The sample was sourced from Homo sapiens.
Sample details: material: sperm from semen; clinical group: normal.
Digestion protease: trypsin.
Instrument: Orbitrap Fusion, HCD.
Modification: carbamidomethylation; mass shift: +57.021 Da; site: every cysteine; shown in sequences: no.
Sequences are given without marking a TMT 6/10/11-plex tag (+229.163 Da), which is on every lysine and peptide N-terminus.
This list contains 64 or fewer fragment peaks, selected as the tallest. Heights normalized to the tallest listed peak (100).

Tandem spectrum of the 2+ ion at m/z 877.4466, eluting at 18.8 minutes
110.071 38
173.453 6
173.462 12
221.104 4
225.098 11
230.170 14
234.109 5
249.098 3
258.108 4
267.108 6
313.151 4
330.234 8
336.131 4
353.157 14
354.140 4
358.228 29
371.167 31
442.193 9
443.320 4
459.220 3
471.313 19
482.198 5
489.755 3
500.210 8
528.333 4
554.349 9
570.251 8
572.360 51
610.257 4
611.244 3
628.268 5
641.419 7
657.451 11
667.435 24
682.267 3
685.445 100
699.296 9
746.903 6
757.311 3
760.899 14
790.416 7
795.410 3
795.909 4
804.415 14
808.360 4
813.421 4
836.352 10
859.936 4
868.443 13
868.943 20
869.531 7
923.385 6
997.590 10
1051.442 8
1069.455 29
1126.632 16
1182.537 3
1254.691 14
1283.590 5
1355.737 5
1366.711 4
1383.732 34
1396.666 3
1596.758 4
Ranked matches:
1. QITIPSQEQEHSQ (firm)
Mods: only the fixed ones; Monoisotopic mass: 1752.8845 Da; Source protein: Semenogelin-1 (SEMG1, P04279); Position in protein: 329-341; Organism: Homo sapiens; Neutral mass: 1752.879 Da; Cleavage: one end was not made by the enzyme; Order taken from the database: P5-S6
Interpreted peaks:
110.071 38 immonium H
173.453 6 ?
173.462 12 ?
221.104 4 ?
225.098 11 internal HS
230.170 14 intact tag
234.109 5 y2
249.098 3 internal EH-H2O
258.108 4 internal QE
267.108 6 internal EH
313.151 4 internal PSQ
330.234 8 a1
336.131 4 ?
353.157 14 y3-H2O
354.140 4 y3-NH3
358.228 29 b1
371.167 31 y3
442.193 9 internal PSQE
443.320 4 a2
459.220 3 ?
471.313 19 b2
482.198 5 y4-H2O
489.755 3 ?
500.210 8 y4
528.333 4 ?
554.349 9 b3-H2O
570.251 8 internal PSQEQ
572.360 51 b3
610.257 4 y5-H2O
611.244 3 y5-NH3
628.268 5 y5
641.419 7 ?
657.451 11 a4
667.435 24 b4-H2O
682.267 3 ?
685.445 100 b4
699.296 9 internal PSQEQE
746.903 6 ?
757.311 3 y6
760.899 14 b11++
790.416 7 ?
795.410 3 b12-H2O++
795.909 4 b12-NH3++
804.415 14 b12++
808.360 4 ?
813.421 4 ?
836.352 10 ?
859.936 4 ?
868.443 13 prec-H2O++
868.943 20 prec-NH3++
869.531 7 b6
923.385 6 ?
997.590 10 b7
1051.442 8 y9-H2O
1069.455 29 y9
1126.632 16 b8
1182.537 3 y10
1254.691 14 b9
1283.590 5 y11
1355.737 5 a10
1366.711 4 b10-NH3
1383.732 34 b10
1396.666 3 y12
1596.758 4 ?